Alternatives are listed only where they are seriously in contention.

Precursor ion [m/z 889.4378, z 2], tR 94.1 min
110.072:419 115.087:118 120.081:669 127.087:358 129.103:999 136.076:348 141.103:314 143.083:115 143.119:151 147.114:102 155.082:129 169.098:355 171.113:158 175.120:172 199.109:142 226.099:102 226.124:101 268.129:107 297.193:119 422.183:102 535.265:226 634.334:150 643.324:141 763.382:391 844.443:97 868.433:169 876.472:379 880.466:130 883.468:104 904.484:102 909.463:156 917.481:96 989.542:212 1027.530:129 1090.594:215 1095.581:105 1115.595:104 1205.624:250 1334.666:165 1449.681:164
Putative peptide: GLGTDEDTLIEVIC(cam)SR (0.99)
Modifications: carbamidomethylation on C14 | Chemical formula: C73H124N20O29S | Explained intensity: 32% | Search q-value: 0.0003 | Taxon: Pogona vitticeps | Observed mass: 1776.861 Da | Order not shown by the fragments: G1-L2, G3-T4, C14-S15
Ions assigned: 143.119 a2; 171.113 b2; 175.120 y1; 422.183 y3; 535.265 y4; 634.334 y5; 763.382 y6; 876.472 y7; 989.542 y8; 1090.594 y9; 1205.624 y10; 1334.666 y11; 1449.681 y12

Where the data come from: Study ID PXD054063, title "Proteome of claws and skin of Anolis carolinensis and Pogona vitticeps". Species listed for the study: Anolis carolinensis and Pogona vitticeps. The study tests whether genes linked to claws (hair keratin homologs and epidermal differentiation complex genes EDYM1 and EDCCs) are expressed as proteins in lizard claws. Claws or claw-bearing toes and skin of the green anole and bearded dragon were compared by shotgun proteomics. The proteins had been digested by trypsin. Measured on Orbitrap Exploris 480 (HCD).